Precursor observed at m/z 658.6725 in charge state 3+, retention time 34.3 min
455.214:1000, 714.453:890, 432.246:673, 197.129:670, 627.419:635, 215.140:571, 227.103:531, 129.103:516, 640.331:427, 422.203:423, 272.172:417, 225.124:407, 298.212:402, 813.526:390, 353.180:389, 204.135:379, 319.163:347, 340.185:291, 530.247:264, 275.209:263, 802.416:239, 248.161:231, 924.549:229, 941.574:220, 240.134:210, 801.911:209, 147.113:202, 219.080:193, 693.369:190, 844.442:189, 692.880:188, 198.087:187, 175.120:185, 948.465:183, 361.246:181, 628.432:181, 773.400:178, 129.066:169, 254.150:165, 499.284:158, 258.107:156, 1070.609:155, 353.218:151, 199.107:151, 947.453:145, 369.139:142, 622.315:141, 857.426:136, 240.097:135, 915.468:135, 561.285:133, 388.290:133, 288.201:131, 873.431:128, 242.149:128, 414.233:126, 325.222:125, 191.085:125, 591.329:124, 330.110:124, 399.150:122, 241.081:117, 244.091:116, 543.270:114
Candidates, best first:
* ELQSMADQEQVSPAAIKK at M+1, 90%
Theoretical neutral mass: 1971.9935 Da | Intensity explained: 37% | From protein: Pyrroline-5-carboxylate reductase 1, mitochondrial (PYCR1, P32322) | Position in protein: 267-284 | Species: Homo sapiens | Precursor neutral mass: 1972.996 Da (M+1 peak)
Assignments:
mz,ion
147.11,y(1)
275.21,y(2)
388.29,y(3)
627.42,y(6)
714.45,y(7)
813.53,y(8)
941.57,y(9)
1070.61,y(10)
692.88,y(13)++
801.91,y(15)++
129.10,y(1)-H2O
924.55,y(9)-NH3
591.33,y(11)-NH3++
857.43,y(16)-NH3++
225.12,b(2)-H2O
353.18,b(3)-H2O
215.14,a(2)
240.13,internal PAA
353.22,internal PAAI
802.42,y(15)++ M+1

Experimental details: The sample analysed here came from Homo sapiens. Protease: trypsin. Dissociation method: HCD.